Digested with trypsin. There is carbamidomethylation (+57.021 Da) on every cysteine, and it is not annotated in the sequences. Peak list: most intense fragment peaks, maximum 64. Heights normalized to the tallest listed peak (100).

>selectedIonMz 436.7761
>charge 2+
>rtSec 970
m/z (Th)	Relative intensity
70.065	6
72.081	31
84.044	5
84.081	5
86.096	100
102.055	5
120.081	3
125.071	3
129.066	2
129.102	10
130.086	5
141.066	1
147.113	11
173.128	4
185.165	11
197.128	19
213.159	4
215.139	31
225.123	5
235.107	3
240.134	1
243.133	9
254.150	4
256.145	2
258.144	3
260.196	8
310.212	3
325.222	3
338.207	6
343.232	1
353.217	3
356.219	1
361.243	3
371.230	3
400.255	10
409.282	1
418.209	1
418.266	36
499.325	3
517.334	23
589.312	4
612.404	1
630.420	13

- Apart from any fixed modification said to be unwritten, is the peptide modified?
  The answer is no.

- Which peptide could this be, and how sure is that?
  ELLVGTLK - almost certain, 99%

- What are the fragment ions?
  72.08 -> immonium V, 84.04 -> immonium E-H2O, 84.08 -> immonium K-NH3, 86.10 -> immonium L/I, 102.06 -> a1, 129.10 -> y1-H2O, 130.09 -> y1-NH3, 147.11 -> y1, 185.17 -> internal LV-CO, 213.16 -> internal LV, 215.14 -> a2, 225.12 -> b2-H2O, 240.13 -> internal VGT-H2O, 243.13 -> b2, 258.14 -> internal VGT, 260.20 -> y2, 338.21 -> b3-H2O, 343.23 -> y3-H2O, 356.22 -> b3, 361.24 -> y3, 371.23 -> internal LVGT, 400.26 -> y4-H2O, 418.27 -> y4, 499.33 -> y5-H2O, 517.33 -> y5, 612.40 -> y6-H2O, 630.42 -> y6

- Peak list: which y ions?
  y1, y2, y3, y4, y5 and y6.

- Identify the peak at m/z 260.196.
  The ion at m/z 260.196 is y2, corresponding to the last 2 residues (LK), charge 1+.

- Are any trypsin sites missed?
  Count: 0.

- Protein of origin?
  Catalase-related peroxidase (RGC53_07465, A0AAW8XGP4, Helicobacter pylori), residues 261 to 268; number of other genes with the same peptide: 32.